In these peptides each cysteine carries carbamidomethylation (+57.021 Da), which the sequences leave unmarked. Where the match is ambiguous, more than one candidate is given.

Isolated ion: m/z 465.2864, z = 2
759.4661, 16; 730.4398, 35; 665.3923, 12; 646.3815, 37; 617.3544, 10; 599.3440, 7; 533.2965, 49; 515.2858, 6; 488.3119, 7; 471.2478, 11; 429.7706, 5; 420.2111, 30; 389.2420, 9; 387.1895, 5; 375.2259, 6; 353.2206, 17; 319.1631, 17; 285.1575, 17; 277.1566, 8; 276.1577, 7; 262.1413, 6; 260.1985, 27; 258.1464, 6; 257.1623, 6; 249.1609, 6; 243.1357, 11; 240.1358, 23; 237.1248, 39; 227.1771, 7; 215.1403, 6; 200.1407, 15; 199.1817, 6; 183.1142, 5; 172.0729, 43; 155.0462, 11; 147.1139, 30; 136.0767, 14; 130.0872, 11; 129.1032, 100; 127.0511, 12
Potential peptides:
- AKLEIDLK [99%]
Precursor error: -1.2 ppm
Intensity explained: 39%
Cleavages seen: 7 of 7
Protein's organism: Trichoplusia ni
Precursor neutral mass: 928.558 Da
Order not fixed by the main ion series: none
Marked peaks: 129.10 y1-H2O, 730.44 y6, 147.11 y1, 260.20 y2, 200.14 b2, 471.25 internal LEID, 130.09 y1-NH3, 617.35 y5, 488.31 y4, 599.34 y5-H2O, 375.23 y3, 183.11 b2-NH3, 429.77 y7(2+)

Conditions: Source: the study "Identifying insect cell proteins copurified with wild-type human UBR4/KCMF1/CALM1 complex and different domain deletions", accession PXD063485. Species: Trichoplusia ni. The proteins had been digested by trypsin. Mass spectrometer: Orbitrap Exploris 480. Fragmentation method: HCD.